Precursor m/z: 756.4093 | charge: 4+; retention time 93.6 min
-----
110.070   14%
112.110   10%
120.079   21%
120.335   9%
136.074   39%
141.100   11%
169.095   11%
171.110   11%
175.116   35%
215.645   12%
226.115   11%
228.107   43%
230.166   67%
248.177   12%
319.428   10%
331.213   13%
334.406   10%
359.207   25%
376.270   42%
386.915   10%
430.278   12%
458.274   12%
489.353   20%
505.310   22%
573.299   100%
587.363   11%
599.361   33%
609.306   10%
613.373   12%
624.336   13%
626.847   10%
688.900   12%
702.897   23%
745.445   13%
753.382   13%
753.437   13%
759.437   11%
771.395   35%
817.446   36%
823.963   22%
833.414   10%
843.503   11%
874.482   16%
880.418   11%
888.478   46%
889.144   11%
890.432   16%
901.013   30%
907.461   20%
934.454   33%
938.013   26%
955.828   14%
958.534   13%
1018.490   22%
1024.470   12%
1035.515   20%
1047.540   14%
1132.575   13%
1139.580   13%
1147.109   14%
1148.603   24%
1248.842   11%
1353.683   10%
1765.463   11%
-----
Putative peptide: (tmt)-EVDPTYIK(tmt)IEEVIGAGSFGEVRR
Confidence: firm
Monoisotopic mass: 3021.6541 Da
Mass error: -15.2 ppm
Share of listed intensity explained: 57%
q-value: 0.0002
Order not fixed by the main ion series: P4-T5, G14-A15, G16-E20, V21-R22
Ion assignments: 175.116 [y1] | 215.645 [y3++] | 907.461 [y8] | 1035.515 [y10] | 1148.603 [y11] | 624.336 [y12++] | 753.382 [y14++] | 817.446 [y20+++] | 359.207 [b1] | 458.274 [b2] | 573.299 [b3] | 771.395 [b5] | 934.454 [b6] | 1047.540 [b7] | 702.897 [b8++] | 759.437 [b9++] | 823.963 [b10++] | 888.478 [b11++] | 938.013 [b12++] | 833.414 [y7-NH3] | 890.432 [y8-NH3] | 1018.490 [y10-NH3] | 331.213 [a1] | 430.278 [a2] | 171.110 [internal-IG] | 120.079 [imm(F)] | 136.074 [imm(Y)] | 230.166 [tag ion]

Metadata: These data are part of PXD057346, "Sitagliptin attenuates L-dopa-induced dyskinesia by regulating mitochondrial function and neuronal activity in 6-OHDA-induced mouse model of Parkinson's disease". Derived from Mus musculus. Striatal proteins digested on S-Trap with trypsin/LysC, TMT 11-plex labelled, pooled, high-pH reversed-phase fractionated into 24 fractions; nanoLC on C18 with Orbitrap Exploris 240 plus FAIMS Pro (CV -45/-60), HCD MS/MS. Conditions of this sample: run type: fraction series; material: striatum; mixed conditions: vehicle + L-dopa and sitagliptin + L-dopa; fraction: fraction 03. Proteolysis was carried out with trypsin. For these measurements the instrument was Orbitrap Exploris 240 and fragmentation was done by HCD.